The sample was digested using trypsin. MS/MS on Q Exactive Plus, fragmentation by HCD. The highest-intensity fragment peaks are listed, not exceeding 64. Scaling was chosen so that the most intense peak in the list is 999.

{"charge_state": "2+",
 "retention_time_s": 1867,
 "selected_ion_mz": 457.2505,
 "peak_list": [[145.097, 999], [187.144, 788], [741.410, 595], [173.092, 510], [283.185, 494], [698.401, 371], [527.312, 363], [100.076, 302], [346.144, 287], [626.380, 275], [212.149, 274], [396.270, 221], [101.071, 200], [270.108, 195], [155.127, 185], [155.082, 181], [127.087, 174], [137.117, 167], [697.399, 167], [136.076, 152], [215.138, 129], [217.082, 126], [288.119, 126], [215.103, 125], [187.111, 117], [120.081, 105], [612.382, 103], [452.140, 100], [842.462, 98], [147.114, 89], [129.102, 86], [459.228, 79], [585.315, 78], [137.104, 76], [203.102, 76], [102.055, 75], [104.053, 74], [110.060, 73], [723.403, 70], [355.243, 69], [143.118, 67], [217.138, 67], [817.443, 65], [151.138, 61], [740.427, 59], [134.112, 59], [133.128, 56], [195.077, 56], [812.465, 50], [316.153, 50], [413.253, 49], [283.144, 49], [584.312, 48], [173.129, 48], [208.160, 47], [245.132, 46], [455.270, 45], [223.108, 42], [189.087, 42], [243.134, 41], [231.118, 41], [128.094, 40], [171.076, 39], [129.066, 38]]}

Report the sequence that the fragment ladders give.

Precursor at m/z 457.2505 and 2+, hence neutral mass 912.486 Da.

The y ions, taken from the C-terminus, build up from water plus a proton (19.018):
y1 155.127: +136.109 = K(+8.01)
y2 212.149: +57.022 = G
y3 283.185: +71.036 = A
y4 396.270: +113.085 = L/I
y5 527.312: +131.042 = M
y6 626.380: +99.068 = V
y7 741.410: +115.030 = D
y8 842.462: +101.052 = T
Taking the last y ion from MH+ leaves 71.03 = A

b ions, from the N-terminus, starting at a proton (1.007):
b2 173.092: +172.085 = tentatively A + T, order unknown
b3 288.119: +115.027 = D

Peptide match ATDVMIAGK[+8.0142]; calc. mass 912.483 Da. The ladders do not distinguish L from I.

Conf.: 99%
Assignments: a(2) = 145.097; y(7) = 741.410; b(2) = 173.092; y(3) = 283.185; y(5) = 527.312; int DVM = 346.144; y(6) = 626.380; y(2) = 212.149; y(4) = 396.270; int AG-CO = 101.071; b(3)-H2O = 270.108; y(1) = 155.127; b(2)-H2O = 155.082; y(1)-H2O = 137.117; int TD = 217.082; b(3) = 288.119; int DV = 215.103; y(8) = 842.462; int DVMI = 459.228; M immonium = 104.053; y(7)-H2O = 723.403; int MI-CO = 217.138; int TDV = 316.153; int MI = 245.132; int TD-CO = 189.087; int VM = 231.118; int AG = 129.066